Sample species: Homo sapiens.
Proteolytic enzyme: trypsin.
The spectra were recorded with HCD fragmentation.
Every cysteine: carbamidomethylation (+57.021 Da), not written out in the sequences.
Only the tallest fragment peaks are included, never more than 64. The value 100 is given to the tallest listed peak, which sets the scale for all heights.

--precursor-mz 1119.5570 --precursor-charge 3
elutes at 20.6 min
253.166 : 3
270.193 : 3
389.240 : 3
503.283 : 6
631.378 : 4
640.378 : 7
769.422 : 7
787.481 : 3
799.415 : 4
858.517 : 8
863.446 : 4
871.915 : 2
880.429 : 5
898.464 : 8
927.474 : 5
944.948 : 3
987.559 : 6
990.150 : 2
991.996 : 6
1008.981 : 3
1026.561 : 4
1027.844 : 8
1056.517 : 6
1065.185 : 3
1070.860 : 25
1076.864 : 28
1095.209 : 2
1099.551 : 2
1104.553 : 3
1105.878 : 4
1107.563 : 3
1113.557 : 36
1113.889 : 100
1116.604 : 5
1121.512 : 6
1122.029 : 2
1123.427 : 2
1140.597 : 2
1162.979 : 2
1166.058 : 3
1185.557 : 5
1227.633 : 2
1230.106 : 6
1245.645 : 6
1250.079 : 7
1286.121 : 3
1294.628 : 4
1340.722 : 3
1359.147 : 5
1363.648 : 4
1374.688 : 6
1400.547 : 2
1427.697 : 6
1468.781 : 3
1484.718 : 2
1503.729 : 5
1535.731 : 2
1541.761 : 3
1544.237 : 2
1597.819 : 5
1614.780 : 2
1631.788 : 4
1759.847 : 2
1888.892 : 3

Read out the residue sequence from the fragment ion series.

Precursor at m/z 1119.5570 and 3+, hence neutral mass 3355.649 Da.

y series, C-terminal end first, starting from the mass of water plus a proton (19.018):
y? 389.240: +370.222 = a gap of unknown composition
y? 503.283: +114.043 = N
y? 631.378: +128.095 = K
y? 787.481: +156.103 = R
y? 858.517: +71.036 = A
y? 987.559: +129.042 = E
y? 1116.604: +129.045 = E
y? 1245.645: +129.041 = E
y? 1374.688: +129.043 = E
y? 1503.729: +129.041 = E
y? 1631.788: +128.059 = Q
y? 1759.847: +128.059 = Q
y? 1888.892: +129.045 = E
Remainder from the last y ion to MH+: 1467.76 = a gap of unknown composition

b ladder, starting at 1.007 for a proton, read from the N-terminus:
b2 270.193: +269.186 = a gap that fits L/I + R (order open)
b? 640.378: +370.185 = a gap of unknown composition
b? 769.422: +129.044 = E
b? 898.464: +129.042 = E
b? 1026.561: +128.097 = K
b? 1140.597: +114.036 = N
b? 1227.633: +87.036 = S
b? 1340.722: +113.089 = L/I
b? 1468.781: +128.059 = Q
b? 1597.819: +129.038 = E

Sequence with mass gaps: (269.186 Da)(370.185 Da)EEKNSLQEQQEEEEEARKN(370.222 Da). Mass does not tell L from I, so L stands for either.

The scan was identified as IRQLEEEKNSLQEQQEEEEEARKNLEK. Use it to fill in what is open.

269.186 = IR (calculated 269.185)
370.185 = QLE (calculated 370.185)
370.222 = LEK (calculated 370.222)
Calculated mass 3355.649 Da; observed 3355.649 Da.

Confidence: 0.99
Annotated peaks: 389.240 y3, 503.283 y4, 631.378 y5, 787.481 y6, 858.517 y7, 987.559 y8, 1116.604 y9, 1245.645 y10, 1374.688 y11, 1503.729 y12, 1631.788 y13, 1759.847 y14, 880.429 y14++, 1888.892 y15, 944.948 y15++, 1008.981 y16++, 1166.058 y19++, 1230.106 y20++, 1294.628 y21++, 1359.147 y22++, 1544.237 y25++, 270.193 b2, 640.378 b5, 769.422 b6, 898.464 b7, 1026.561 b8, 1140.597 b9, 1227.633 b10, 1340.722 b11, 1468.781 b12, 1597.819 b13, 799.415 b13++, 863.446 b14++, 927.474 b15++, 991.996 b16++, 1056.517 b17++, 1185.557 b19++, 1250.079 b20++, 1363.648 b22++, 1427.697 b23++, 1484.718 b24++, 871.915 y14-NH3++, 1286.121 y21-NH3++, 1535.731 y25-NH3++, 253.166 b2-NH3, 1113.557 p-H2O+++, 1113.889 p-NH3+++